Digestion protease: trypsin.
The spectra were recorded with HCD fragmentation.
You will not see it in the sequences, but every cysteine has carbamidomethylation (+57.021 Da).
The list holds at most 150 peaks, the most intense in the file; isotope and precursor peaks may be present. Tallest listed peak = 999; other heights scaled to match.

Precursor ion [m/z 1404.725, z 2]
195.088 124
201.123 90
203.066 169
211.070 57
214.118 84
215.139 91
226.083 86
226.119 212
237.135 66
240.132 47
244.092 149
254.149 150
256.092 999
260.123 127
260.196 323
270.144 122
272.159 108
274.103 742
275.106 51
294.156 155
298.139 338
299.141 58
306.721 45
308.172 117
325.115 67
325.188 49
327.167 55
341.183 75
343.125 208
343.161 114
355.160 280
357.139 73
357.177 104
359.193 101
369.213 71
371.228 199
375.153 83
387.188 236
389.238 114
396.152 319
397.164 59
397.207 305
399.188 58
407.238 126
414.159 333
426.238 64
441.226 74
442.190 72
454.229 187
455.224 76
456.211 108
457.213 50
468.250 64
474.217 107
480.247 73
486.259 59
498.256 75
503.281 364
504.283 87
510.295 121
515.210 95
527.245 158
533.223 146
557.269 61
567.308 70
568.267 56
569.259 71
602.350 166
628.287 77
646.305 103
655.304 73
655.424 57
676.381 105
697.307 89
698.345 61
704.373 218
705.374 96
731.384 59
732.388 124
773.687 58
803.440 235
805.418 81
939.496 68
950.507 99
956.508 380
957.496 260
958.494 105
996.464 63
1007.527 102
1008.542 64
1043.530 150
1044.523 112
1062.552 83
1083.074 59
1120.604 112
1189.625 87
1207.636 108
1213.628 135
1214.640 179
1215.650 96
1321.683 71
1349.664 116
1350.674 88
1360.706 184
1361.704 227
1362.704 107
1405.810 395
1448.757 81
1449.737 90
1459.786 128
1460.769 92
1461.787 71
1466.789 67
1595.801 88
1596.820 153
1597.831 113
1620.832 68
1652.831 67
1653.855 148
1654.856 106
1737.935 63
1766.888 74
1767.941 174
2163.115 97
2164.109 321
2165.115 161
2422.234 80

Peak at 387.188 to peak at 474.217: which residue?
It works out to 87.029, which fits serine (S) (residue mass 87.032).

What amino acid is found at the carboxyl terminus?
It is lysine (K).

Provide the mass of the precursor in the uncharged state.
The calculation (m/z − 1.00728) × 2 returns 2807.435 Da.

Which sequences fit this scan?
DSAISATPAEVLGHVFGLSPQEVNELK
Estimated probability: 99%

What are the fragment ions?
ion	m/z
b_2+	203.07
internal-SAI-H2O	254.15
b_3-H2O+	256.09
internal-SAT	260.12
y_2+	260.20
internal-ATP	270.14
internal-SAI	272.16
b_3+	274.10
b_3+ M+1	275.11
internal-GHV	294.16
internal-PAE	298.14
internal-PAE M+1	299.14
internal-LGH	308.17
internal-ATPA	341.18
internal-EVN	343.16
internal-PQE	355.16
internal-QEV	357.18
a_4+	359.19
y_3-H2O+	371.23
b_4+	387.19
y_3+	389.24
internal-PAEV	397.21
internal-TPAE	399.19
internal-VLGH	407.24
internal-GHVF	441.23
internal-SPQE	442.19
internal-PQEV	454.23
b_5-H2O+	456.21
b_5-H2O+ M+1	457.21
b_5+	474.22
y_4-NH3+	486.26
y_4+	503.28
y_4+ M+1	504.28
internal-PAEVL	510.30
b_6-H2O+	527.25
internal-PAEVLG	567.31
internal-PQEVN	568.27
y_5+	602.35
b_7-H2O+	628.29
b_7+	646.31
y_6+	731.38
y_8+	956.51
y_9+	1043.53
y_11+	1213.63
y_11+ M+1	1214.64
y_11+ M+2	1215.65
b_14+	1349.66
b_14+ M+1	1350.67
y_12+	1360.71
y_12+ M+1	1361.70
y_12+ M+2	1362.70
b_15+	1448.76
y_13+	1459.79
b_16+	1595.80
y_14+	1596.82
y_14+ M+1	1597.83
b_17+	1652.83
y_15+	1653.86
y_15+ M+1	1654.86
y_20+	2163.12
y_23+	2422.23

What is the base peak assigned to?
You are looking at b_3-H2O+ at m/z 256.092, which corresponds to the first 3 residues (DSA), charge 1+ after loss of water.

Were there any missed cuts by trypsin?
No missed cleavages.

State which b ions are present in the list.
b2, b3, b4, b5, b7, b14, b15, b16 and b17.